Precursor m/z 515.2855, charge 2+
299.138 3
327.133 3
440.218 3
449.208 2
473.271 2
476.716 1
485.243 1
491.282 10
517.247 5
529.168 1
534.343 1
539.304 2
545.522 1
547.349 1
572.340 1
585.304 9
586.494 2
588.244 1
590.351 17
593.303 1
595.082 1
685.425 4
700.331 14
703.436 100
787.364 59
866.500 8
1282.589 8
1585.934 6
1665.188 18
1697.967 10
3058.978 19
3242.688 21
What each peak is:
a2	299.138
b2	327.133
b3	440.218
y5-H2O	473.271
y5	491.282
y6-H2O	572.340
y6	590.351
y7-H2O	685.425
y7	703.436
y8	866.500
Top candidate: YYLVGTVSK (99%)
Modified residues: none | Formula: C49H76N10O14 | Calculated monoisotopic mass: 1028.5542 Da | Cleavages seen: 4 of 8 | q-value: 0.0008 | Order not fixed by the main ion series: G5-K9

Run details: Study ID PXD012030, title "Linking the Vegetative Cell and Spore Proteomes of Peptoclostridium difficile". The sample analysed here came from Clostridioides difficile 630. Digestion of the proteins employed trypsin.